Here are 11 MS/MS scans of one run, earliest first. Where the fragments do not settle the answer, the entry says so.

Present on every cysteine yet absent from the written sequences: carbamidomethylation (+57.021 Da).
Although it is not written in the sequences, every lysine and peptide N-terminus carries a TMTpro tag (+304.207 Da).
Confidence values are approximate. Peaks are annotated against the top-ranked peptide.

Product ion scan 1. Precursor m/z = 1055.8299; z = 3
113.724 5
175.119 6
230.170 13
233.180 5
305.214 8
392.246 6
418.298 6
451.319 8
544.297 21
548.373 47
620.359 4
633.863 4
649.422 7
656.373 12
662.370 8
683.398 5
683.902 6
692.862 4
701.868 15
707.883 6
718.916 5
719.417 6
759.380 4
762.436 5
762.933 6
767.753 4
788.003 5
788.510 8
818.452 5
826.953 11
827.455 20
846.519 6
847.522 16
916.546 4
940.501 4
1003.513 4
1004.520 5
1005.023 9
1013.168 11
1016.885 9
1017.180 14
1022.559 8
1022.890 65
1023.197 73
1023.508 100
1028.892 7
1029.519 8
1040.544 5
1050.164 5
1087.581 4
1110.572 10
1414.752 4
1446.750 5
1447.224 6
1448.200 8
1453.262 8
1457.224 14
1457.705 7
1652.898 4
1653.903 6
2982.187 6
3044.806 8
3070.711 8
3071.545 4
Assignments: 175.119 (y1); 305.214 (whole tag); 392.246 (b1); 544.297 (y10 2+); 620.359 (b3); 656.373 (y6); 692.862 (y13-H2O 2+); 701.868 (y13 2+); 759.380 (y14 2+); 1050.164 (parent-NH3 3+); 1087.581 (y10)
Peptide call: SEVT(+79.97)SQSGLSNSSDSLDSSTRPPSVTR
Confidence: 35%
Other candidates: SEVTS(+79.97)QSGLSNSSDSLDSSTRPPSVTR (30%); SEVTSQS(+79.97)GLSNSSDSLDSSTRPPSVTR (15%)
Protein's organism: Mus musculus

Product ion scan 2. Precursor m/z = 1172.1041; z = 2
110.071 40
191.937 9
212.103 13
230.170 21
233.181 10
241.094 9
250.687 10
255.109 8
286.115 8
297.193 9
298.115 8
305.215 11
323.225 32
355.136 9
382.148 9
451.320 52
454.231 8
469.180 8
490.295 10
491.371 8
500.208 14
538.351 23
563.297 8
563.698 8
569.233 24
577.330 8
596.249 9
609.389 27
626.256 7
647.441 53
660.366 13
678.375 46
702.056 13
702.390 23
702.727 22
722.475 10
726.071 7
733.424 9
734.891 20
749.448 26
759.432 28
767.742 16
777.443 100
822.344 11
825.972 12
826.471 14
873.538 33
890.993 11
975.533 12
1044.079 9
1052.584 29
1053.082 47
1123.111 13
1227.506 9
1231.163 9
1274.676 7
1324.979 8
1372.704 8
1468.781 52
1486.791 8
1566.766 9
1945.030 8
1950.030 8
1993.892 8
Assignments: 305.215 (whole tag); 451.320 (y1); 490.295 (b2); 577.330 (b3); 647.441 (y3); 660.366 (b4-H2O); 678.375 (b4); 734.891 (y11-H3PO4 2+); 749.448 (a5); 759.432 (b5-H2O); 777.443 (b5); 873.538 (y5); 1123.111 (parent-H3PO4 2+); 1274.676 (y9-H3PO4); 1468.781 (y11-H3PO4); 1566.766 (y11)
Peptide call: GQSTVPPCTAS(+79.97)PEPVK
Confidence: 90%
Other candidates: GQSTVPPCT(+79.97)ASPEPVK (10%)
Intensity explained: 42% | Protein's organism: Mus musculus

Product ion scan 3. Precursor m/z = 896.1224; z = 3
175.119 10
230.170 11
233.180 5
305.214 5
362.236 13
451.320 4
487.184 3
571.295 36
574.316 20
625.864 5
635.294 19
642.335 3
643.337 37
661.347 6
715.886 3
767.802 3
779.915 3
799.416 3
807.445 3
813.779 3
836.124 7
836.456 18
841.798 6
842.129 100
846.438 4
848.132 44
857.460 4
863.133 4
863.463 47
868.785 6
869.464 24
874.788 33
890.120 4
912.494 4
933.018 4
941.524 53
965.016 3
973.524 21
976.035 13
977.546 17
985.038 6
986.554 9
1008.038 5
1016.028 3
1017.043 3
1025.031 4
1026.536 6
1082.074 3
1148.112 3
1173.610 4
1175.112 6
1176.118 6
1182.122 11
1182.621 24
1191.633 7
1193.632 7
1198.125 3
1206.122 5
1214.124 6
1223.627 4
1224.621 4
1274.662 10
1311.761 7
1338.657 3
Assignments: 175.119 (y1); 305.214 (whole tag); 362.236 (b1); 571.295 (y5-CH4SO); 574.316 (b3); 625.864 (b9-H3PO4 2+); 635.294 (y5); 643.337 (b4-H3PO4); 863.463 (parent-H3PO4 3+); 874.788 (parent-CH4SO 3+); 890.120 (parent-H2O 3+); 912.494 (y8-CH4SO); 941.524 (y16-CH4SO 2+); 965.016 (y16-NH3 2+); 973.524 (y16 2+); 977.546 (b15-H3PO4 2+); 1008.038 (y17-H3PO4 2+); 1026.536 (b15 2+); 1274.662 (y11-CH4SO); 1338.657 (y11)
Peptide call: GPDS(+79.97)PLLQRPQHLIDQGQM(+15.99)R
Confidence: 90%
Other candidates: none
Intensity explained: 46% | Protein's organism: Mus musculus

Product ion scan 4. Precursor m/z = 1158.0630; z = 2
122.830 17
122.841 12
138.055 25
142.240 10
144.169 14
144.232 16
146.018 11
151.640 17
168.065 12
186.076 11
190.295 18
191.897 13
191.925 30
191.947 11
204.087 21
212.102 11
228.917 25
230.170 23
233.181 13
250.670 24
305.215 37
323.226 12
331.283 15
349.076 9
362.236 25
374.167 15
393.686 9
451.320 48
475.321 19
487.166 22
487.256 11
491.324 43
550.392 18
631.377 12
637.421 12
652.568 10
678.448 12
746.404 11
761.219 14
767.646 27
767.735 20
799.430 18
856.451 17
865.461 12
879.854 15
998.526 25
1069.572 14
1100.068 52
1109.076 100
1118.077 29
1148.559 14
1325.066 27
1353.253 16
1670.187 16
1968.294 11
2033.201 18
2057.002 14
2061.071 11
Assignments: 305.215 (whole tag); 362.236 (b1); 451.320 (y1); 475.321 (b2); 550.392 (y2); 631.377 (b4-H3PO4); 637.421 (y3); 746.404 (b5-H3PO4); 998.526 (y6); 1069.572 (y7); 1109.076 (parent-H3PO4 2+)
Peptide call: GISS(+79.97)DSESVASCNSVK
Confidence: 55%
Other candidates: GIS(+79.97)SDSESVASCNSVK (25%); GISSDS(+79.97)ESVASCNSVK (15%); GISSDSES(+79.97)VASCNSVK (5%)
Protein's organism: Mus musculus

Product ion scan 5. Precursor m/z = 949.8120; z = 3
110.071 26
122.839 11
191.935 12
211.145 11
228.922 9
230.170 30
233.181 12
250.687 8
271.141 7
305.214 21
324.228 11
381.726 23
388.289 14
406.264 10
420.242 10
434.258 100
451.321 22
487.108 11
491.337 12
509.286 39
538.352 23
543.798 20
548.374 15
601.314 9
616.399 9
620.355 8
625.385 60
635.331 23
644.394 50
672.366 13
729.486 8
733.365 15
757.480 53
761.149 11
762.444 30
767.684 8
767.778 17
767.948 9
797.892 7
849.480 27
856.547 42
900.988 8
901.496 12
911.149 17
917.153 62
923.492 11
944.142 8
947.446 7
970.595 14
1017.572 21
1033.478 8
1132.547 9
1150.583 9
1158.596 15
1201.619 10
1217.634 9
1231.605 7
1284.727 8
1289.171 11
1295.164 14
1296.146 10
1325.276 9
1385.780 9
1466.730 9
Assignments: 110.071 (imm. H); 211.145 (int(PI)); 271.141 (int(VNG)); 305.214 (whole tag); 324.228 (int(PII)); 381.726 (y4 2+); 406.264 (a1); 434.258 (b1); 451.321 (y1); 509.286 (y7 2+); 538.352 (y2); 543.798 (y8-H3PO4 2+); 601.314 (y9-H3PO4 2+); 616.399 (a3); 625.385 (y3); 644.394 (b3); 729.486 (a4); 733.365 (y11-H3PO4 2+); 757.480 (b4); 762.444 (y4); 797.892 (y12-H3PO4 2+); 849.480 (y5); 856.547 (b5); 917.153 (parent-H3PO4 3+); 944.142 (parent-NH3 3+); 947.446 (y15-H3PO4 2+); 970.595 (b6); 1017.572 (y7); 1158.596 (y19-H3PO4 2+); 1201.619 (y9-H3PO4)
Peptide call: EPIIVNGQETYDS(+79.97)PASHSSK
Confidence: 99%
Other candidates: none
Intensity explained: 66% | Protein's organism: Mus musculus

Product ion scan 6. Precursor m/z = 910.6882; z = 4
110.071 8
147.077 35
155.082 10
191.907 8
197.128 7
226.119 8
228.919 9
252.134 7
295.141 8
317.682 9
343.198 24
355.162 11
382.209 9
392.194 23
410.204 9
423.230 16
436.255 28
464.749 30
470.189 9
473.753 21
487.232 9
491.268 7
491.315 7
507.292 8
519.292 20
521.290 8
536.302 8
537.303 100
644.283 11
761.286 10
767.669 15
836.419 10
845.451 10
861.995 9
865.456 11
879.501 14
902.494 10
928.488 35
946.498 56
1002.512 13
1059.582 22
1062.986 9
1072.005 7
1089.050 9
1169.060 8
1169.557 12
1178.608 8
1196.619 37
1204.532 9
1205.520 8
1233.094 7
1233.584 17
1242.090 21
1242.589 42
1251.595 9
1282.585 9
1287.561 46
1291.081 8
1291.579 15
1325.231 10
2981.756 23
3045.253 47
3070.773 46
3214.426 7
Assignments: 110.071 (imm. H); 147.077 (y1); 155.082 (int(PG)); 197.128 (int(PV)); 226.119 (int(PGA)); 252.134 (int(PPG)); 343.198 (y3); 355.162 (int(PGAE)); 410.204 (int(PPGGT)); 436.255 (b1); 470.189 (int(PGAED)); 519.292 (b2-H2O); 537.303 (b2); 845.451 (b6); 865.456 (y8); 928.488 (b7-H2O); 946.498 (b7); 1002.512 (y9); 1059.582 (b8); 1178.608 (y11-H2O); 1196.619 (y11); 1205.520 (y22-NH3 2+); 1242.090 (y24-H3PO4 2+); 1242.589 (y24-H3PO4 2+ isotope); 1291.081 (y24 2+); 1291.579 (y24 2+ isotope)
Peptide call: MTPPGGTLPGAEDVYGGSRDT(+79.97)PPHHGVQTPVQ
Confidence: 70%
Other candidates: MTPPGGTLPGAEDVYGGS(+79.97)RDTPPHHGVQTPVQ (20%)
Protein's organism: Mus musculus

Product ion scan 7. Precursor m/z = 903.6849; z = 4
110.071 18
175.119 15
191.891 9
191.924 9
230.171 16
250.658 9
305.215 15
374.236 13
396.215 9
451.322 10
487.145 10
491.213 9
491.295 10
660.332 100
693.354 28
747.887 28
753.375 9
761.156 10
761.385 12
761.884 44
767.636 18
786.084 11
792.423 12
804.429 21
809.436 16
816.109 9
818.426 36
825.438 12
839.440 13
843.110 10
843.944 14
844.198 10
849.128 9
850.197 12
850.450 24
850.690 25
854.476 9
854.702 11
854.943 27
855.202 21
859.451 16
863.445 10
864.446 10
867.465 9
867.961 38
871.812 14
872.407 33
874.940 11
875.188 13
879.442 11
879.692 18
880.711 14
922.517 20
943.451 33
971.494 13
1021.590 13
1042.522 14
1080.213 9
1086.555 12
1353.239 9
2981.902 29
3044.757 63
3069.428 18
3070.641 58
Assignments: 110.071 (imm. H); 175.119 (y1); 305.215 (whole tag); 660.332 (y6); 809.436 (b5); 872.407 (y8); 922.517 (b6); 943.451 (y9); 1021.590 (b7); 1042.522 (y10)
Peptide call: TTNTSLVTS(+79.97)FHKS(+79.97)MEHVAPDPTGTER
Confidence: 60%
Other candidates: TTNTSLVT(+79.97)SFHKS(+79.97)MEHVAPDPTGTER (15%); TTNTSLVT(+79.97)S(+79.97)FHKSMEHVAPDPTGTER (15%)
Protein's organism: Mus musculus

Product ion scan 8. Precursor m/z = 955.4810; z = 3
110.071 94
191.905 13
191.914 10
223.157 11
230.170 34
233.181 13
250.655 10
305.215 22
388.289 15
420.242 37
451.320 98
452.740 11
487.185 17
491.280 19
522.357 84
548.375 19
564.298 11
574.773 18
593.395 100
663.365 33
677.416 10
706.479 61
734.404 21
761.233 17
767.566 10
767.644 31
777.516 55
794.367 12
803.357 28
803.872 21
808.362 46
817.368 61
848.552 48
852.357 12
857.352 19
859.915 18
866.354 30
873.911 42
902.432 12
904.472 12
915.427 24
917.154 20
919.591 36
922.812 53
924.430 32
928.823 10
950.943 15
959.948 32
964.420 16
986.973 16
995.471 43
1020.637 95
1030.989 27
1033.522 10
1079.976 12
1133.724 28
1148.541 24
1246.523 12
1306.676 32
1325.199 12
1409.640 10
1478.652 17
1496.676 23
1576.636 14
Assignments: 110.071 (imm. H); 305.215 (whole tag); 420.242 (b1); 451.320 (y1); 522.357 (y2); 564.298 (b3); 593.395 (y3); 663.365 (b4); 706.479 (y4); 734.404 (b5); 777.516 (y5); 817.368 (b14-H3PO4 2+); 848.552 (y6); 857.352 (b14-H2O 2+); 866.354 (b14 2+); 873.911 (b15-H3PO4 2+); 904.472 (b7-H3PO4); 919.591 (y7); 922.812 (parent-H3PO4 3+); 924.430 (b16-H3PO4 2+); 959.948 (b17-H3PO4 2+); 964.420 (b16-H2O 2+); 995.471 (b18-H3PO4 2+); 1020.637 (y8); 1030.989 (b19-H3PO4 2+); 1033.522 (b8-H3PO4); 1079.976 (b19 2+); 1133.724 (y9); 1148.541 (b9-H3PO4); 1246.523 (b9); 1409.640 (b12-H3PO4); 1496.676 (b13-H3PO4); 1576.636 (b13-H2O)
Peptide call: DSGVAS(+79.97)TEDSSSSHITAAALAAK
Confidence: 80%
Other candidates: DSGVAST(+79.97)EDSSSSHITAAALAAK (15%)
Protein's organism: Mus musculus

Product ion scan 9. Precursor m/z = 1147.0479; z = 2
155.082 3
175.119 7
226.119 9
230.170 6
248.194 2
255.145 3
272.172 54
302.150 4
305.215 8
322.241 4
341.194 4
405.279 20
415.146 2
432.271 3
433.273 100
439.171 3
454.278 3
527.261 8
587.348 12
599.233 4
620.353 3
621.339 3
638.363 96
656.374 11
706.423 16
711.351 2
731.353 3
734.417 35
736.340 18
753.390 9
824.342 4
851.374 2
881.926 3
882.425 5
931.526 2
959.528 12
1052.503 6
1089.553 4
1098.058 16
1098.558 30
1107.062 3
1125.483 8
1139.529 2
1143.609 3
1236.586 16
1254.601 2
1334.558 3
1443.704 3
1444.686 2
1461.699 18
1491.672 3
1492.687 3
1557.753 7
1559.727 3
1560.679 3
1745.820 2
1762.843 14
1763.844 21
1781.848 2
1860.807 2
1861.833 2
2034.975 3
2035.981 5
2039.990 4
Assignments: 155.082 (int(PG)); 175.119 (y1); 226.119 (int(PQ)); 255.145 (y2-NH3); 272.172 (y2); 302.150 (int(PGF)); 305.215 (whole tag); 341.194 (y3-H3PO4); 405.279 (a1); 415.146 (int(PSDD)); 433.273 (b1); 439.171 (y3); 454.278 (y4-H3PO4); 527.261 (int(PGFPQ)); 587.348 (b3); 599.233 (int(PSPSDD)); 638.363 (y6-H3PO4); 706.423 (a4); 731.353 (y14-H3PO4 2+); 734.417 (b4); 736.340 (y6); 753.390 (y7-H3PO4); 851.374 (y7); 881.926 (y17-H3PO4 2+); 882.425 (y17-H3PO4 2+ isotope); 959.528 (b6); 1052.503 (y10-H3PO4); 1098.058 (parent-H3PO4 2+); 1098.558 (parent-H3PO4 2+ isotope); 1139.529 (y11-H3PO4); 1143.609 (b8); 1236.586 (y12-H3PO4); 1334.558 (y12); 1461.699 (y14-H3PO4); 1557.753 (b12); 1762.843 (y17-H3PO4); 1763.844 (y17-H3PO4 isotope); 1860.807 (y17)
Peptide call: QPGFPQPSPSDDPSLS(+79.97)PR
Confidence: 99%
Other candidates: none
Intensity explained: 86% | Protein's organism: Mus musculus

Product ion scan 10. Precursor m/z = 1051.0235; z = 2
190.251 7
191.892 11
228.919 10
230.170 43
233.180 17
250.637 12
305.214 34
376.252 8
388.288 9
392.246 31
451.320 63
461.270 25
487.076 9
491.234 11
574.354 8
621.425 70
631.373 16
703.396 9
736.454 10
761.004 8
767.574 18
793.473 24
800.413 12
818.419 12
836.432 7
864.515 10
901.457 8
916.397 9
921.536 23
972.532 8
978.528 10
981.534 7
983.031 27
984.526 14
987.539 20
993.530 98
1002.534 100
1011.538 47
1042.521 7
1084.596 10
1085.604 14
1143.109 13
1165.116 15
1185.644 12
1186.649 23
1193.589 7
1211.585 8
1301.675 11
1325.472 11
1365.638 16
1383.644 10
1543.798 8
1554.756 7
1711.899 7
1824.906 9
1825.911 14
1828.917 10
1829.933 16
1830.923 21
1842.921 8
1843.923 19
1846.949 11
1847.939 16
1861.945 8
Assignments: 305.214 (whole tag); 392.246 (b1); 451.320 (y1); 461.270 (y7 2+); 574.354 (b3-H3PO4); 621.425 (y3); 703.396 (b4-H3PO4); 736.454 (y4); 793.473 (y5); 818.419 (b5-H3PO4); 864.515 (y6); 916.397 (b5); 921.536 (y7); 1084.596 (y8); 1185.644 (y9)
Peptide call: SS(+79.97)LEDTYGAGDGLK
Confidence: 95%
Other candidates: none
Intensity explained: 30% | Protein's organism: Mus musculus

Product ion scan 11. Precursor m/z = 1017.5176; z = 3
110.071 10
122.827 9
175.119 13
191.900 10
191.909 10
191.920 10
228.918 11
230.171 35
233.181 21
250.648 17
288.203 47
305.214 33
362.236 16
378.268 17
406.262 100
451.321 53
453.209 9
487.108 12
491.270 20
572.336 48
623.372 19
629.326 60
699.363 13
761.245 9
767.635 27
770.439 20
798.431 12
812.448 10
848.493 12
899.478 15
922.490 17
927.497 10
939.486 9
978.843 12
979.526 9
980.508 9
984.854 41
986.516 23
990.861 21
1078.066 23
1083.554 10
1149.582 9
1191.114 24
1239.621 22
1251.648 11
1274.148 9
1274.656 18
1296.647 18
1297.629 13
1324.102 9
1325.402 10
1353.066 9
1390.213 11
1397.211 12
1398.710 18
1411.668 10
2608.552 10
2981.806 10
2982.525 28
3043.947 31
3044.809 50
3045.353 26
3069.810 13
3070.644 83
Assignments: 305.214 (whole tag); 378.268 (a1); 406.262 (b1); 451.321 (y1); 572.336 (b3-H3PO4); 623.372 (y3); 770.439 (y4); 798.431 (b5-H3PO4); 899.478 (y5); 922.490 (y10 2+); 984.854 (parent-H3PO4 3+); 986.516 (y6); 1078.066 (y13 2+); 1149.582 (y7); 1191.114 (y15 2+); 1274.148 (y17-H3PO4 2+); 1274.656 (y17-H3PO4 2+ isotope); 1296.647 (y8); 1411.668 (y9)
Peptide call: TPS(+79.97)PEPVDKDFYSEFGDK
Confidence: 99%
Other candidates: none
Intensity explained: 38% | Protein's organism: Mus musculus

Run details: Derived from Mus musculus. Protease: trypsin. Run on Orbitrap Fusion, fragmented with HCD.